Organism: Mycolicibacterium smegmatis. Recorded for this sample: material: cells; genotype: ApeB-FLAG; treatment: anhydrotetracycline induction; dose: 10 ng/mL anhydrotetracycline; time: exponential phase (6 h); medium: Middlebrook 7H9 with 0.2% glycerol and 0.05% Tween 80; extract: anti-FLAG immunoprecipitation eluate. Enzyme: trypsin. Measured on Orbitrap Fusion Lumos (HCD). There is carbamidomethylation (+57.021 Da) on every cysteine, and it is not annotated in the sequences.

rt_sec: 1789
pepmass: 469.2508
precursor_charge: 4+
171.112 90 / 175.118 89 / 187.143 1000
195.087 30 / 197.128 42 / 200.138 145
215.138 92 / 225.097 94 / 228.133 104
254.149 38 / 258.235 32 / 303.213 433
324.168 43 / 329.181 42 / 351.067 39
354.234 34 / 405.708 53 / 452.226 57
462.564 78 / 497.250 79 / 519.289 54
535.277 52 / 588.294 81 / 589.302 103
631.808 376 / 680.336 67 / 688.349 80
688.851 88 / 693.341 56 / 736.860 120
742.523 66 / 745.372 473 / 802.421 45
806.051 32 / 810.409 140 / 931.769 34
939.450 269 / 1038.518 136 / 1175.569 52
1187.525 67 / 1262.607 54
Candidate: GITINISHVEYQTDKR
Est. probability: 99%
Next best: none close
PTMs: none
Precursor error: +2.5 ppm
Explained intensity: 85%
Bond coverage: 11 of 15
Organism: Mycolicibacterium smegmatis
Measured neutral mass: 1872.974 Da
Matched peaks: y1 at 175.118; y2 at 303.213; y4 at 519.289; y6 at 810.409; y6(2+) at 405.708; y7 at 939.450; y8 at 1038.518; y9 at 1175.569; y9(2+) at 588.294; y10 at 1262.607; y10(2+) at 631.808; y11(2+) at 688.349; y12(2+) at 745.372; y12(3+) at 497.250; b2 at 171.112; y12-17(2+) at 736.860; b3-18 at 254.149; int(IT-28) at 187.143; int(IT-18) at 197.128; int(IN-28) at 200.138; int(IT) at 215.138; int(SH) at 225.097; int(IN) at 228.133; int(SHV) at 324.168; int(TIN) at 329.181; int(NISH) at 452.226; y11(2+) M+1 at 688.851